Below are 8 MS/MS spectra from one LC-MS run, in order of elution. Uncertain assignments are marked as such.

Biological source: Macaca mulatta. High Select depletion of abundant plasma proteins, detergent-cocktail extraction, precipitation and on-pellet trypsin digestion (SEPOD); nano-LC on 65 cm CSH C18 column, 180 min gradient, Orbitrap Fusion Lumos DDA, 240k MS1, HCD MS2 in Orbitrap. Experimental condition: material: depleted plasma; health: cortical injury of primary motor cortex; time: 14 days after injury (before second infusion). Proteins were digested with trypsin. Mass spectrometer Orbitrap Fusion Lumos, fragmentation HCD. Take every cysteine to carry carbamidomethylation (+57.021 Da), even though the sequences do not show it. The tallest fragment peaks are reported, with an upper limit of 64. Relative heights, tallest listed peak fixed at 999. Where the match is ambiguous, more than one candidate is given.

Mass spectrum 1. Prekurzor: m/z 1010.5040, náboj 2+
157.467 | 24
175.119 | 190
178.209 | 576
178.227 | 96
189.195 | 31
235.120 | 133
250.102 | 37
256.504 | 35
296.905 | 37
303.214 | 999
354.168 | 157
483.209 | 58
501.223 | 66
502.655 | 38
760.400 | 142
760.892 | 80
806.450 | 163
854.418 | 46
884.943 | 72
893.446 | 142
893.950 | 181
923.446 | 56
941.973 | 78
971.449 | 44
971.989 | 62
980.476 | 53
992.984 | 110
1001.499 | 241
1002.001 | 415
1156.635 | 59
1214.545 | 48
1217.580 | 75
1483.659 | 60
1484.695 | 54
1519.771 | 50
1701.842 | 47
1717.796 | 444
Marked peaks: 303.214 (y2), 1717.796 (b15), 1002.001 (precursor-NH3^2), 1001.499 (precursor-H2O^2), 175.119 (y1), 893.950 (y15^2 isotope), 806.450 (y7), 354.168 (b3-H2O), 893.446 (y15^2), 760.400 (y13^2), 235.120 (b2), 941.973 (y16^2), 884.943 (y15-NH3^2), 501.223 (b4), 1156.635 (y10), 483.209 (b4-H2O), 923.446 (b16^2), 1519.771 (y13), 1214.545 (b10)
Peptide call: HPHEPHEHGRPPPPDKR [0.90]

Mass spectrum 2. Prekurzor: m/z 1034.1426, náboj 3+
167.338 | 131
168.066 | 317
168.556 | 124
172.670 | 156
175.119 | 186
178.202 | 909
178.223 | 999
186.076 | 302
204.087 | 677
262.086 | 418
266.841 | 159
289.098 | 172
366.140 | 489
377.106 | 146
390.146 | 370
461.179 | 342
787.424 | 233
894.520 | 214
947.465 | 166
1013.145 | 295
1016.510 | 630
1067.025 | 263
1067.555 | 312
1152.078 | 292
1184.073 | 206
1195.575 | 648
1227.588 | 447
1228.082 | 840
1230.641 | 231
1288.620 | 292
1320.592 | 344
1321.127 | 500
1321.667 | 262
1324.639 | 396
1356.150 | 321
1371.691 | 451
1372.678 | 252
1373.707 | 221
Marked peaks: 1228.082 (y22^2 isotope), 1016.510 (y18^2), 1227.588 (y22^2), 262.086 (b2), 390.146 (b3), 461.179 (b4), 1356.150 (y24^2), 1152.078 (y21-CH4SO^2), 1067.025 (y19^2), 1184.073 (y21^2), 175.119 (y1)
Peptide call: TCQAWSSM[Oxidation]TPHSHSRTPENYPNGGLIR [0.90]

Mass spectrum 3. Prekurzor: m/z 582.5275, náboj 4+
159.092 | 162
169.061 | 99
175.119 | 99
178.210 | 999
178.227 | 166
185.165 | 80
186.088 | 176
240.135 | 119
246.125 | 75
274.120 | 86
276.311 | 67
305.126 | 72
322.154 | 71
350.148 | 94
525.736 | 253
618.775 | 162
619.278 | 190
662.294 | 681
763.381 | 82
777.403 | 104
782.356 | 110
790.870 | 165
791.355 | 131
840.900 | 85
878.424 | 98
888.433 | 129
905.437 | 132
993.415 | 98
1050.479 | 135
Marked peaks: 662.294 (y11^2), 525.736 (y9^2), 619.278 (y10^2 isotope), 186.088 (b2), 790.870 (y14^2), 618.775 (y10^2), 159.092 (imm W), 1050.479 (y9), 905.437 (b8), 888.433 (b8-NH3), 782.356 (y14-NH3^2), 175.119 (y1), 169.061 (b2-NH3), 878.424 (y7), 350.148 (internal WY), 274.120 (internal SW), 763.381 (y6), 246.125 (internal SW-CO), 322.154 (internal WY-CO)
Peptide call: GQWYLVGTVSWGDDCGKKDR [0.90]

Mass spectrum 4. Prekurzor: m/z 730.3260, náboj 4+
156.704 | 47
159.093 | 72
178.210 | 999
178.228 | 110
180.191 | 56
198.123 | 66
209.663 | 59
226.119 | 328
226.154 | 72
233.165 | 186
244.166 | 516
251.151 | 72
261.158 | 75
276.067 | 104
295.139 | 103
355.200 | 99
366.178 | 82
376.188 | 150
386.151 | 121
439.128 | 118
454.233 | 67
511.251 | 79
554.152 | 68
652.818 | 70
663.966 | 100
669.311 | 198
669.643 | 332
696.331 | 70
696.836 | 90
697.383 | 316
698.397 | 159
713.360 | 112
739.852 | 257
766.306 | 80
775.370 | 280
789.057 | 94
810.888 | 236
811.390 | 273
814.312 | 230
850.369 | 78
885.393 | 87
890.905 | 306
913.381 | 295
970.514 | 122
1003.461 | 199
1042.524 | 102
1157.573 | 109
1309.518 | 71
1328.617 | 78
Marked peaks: 244.166 (y2), 669.643 (y18^3 isotope), 226.119 (internal PQ), 697.383 (y6), 890.905 (y16^2), 913.381 (b7), 775.370 (y14^2), 811.390 (y15^2 isotope), 739.852 (y13^2), 810.888 (y15^2), 814.312 (b6), 1003.461 (y18^2), 669.311 (y18^3), 233.165 (a2), 376.188 (b3), 386.151 (internal PQC), 439.128 (internal DYC), 1157.573 (y10), 276.067 (internal CD), 1042.524 (y9), 355.200 (y3-H2O), 696.836 (y12^2 isotope), 261.158 (b2), 226.154 (y2-H2O), 696.331 (y12^2), 652.818 (y11^2), 554.152 (internal DYCD), 454.233 (internal PQVE), 198.123 (internal PQ-CO)
Peptide call: LFDYCDVPQCAASSFDCGKPQVEPK [0.99]

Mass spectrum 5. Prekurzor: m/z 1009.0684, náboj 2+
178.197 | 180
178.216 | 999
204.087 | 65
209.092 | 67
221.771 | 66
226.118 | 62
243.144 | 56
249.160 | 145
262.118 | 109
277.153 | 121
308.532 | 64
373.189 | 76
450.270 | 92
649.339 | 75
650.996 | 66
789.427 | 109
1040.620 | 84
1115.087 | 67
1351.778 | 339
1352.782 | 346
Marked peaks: 1352.782 (y13 isotope), 1351.778 (y13), 249.160 (a2), 277.153 (b2), 450.270 (y4), 1040.620 (y10), 649.339 (b5-NH3)
Peptide call: YIFNKPVDGHALVIFGVK [0.60]; alternatively anything else [0.40]

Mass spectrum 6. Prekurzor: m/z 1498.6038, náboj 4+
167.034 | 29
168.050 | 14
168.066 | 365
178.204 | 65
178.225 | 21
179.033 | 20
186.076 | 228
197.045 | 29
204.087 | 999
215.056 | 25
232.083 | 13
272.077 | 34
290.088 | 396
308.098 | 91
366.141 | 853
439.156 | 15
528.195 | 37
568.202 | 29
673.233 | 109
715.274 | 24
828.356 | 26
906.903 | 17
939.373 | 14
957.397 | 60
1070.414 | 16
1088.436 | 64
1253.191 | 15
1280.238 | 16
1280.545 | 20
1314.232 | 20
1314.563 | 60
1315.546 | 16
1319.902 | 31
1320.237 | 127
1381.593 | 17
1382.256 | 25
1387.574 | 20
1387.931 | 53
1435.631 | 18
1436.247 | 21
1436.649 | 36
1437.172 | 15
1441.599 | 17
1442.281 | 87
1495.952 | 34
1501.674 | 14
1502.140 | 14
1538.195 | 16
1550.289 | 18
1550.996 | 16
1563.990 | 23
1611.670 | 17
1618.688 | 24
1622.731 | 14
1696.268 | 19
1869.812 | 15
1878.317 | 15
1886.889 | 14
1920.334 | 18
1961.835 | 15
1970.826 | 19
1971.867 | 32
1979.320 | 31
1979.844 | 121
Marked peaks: none made
Peptide call: no reliable match

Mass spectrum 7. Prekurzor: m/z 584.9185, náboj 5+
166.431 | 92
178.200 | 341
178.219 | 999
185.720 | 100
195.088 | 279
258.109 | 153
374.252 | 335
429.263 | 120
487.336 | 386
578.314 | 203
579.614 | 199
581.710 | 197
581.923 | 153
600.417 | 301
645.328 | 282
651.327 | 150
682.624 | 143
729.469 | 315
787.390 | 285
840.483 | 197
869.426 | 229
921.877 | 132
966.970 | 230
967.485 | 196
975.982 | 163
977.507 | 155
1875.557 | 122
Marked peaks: 487.336 (y4), 374.252 (y3), 729.469 (y6), 600.417 (y5), 787.390 (b13^2), 195.088 (b2), 966.970 (b16-H2O^2), 579.614 (b14^3), 840.483 (y7-NH3), 967.485 (b16-NH3^2), 975.982 (b16^2), 258.109 (internal QE), 429.263 (y7^2)
Peptide call: GHMLENHVERLWAYLTIQELLAKR [0.90]

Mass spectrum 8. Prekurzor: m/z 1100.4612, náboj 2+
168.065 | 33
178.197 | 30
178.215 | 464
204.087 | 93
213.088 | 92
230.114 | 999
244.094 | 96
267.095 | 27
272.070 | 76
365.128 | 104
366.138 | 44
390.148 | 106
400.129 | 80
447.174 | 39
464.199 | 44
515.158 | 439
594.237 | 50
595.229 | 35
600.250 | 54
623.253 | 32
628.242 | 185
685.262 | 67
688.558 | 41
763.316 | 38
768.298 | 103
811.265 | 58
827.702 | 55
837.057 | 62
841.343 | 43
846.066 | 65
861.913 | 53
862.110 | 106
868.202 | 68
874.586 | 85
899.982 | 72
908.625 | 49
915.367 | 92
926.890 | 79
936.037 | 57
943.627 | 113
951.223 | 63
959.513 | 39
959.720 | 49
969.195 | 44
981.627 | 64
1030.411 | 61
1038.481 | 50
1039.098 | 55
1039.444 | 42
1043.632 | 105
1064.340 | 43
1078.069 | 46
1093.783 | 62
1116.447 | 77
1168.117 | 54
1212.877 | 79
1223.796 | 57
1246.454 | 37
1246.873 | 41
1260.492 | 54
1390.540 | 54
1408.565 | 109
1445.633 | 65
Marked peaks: 230.114 (y2), 515.158 (b4), 628.242 (b5), 1408.565 (b12), 390.148 (y3), 365.128 (internal FGC), 768.298 (b7-H2O), 244.094 (internal QD), 915.367 (b8-H2O), 213.088 (y2-NH3), 400.129 (b3), 272.070 (b2), 685.262 (b6), 1390.540 (b12-H2O), 600.250 (a5), 1260.492 (b11-NH3), 594.237 (y5), 464.199 (internal VFGC), 447.174 (y4)
Peptide call: [Gln->pyro-Glu]-QCQDLGTFTENMVVFGCPN [0.99]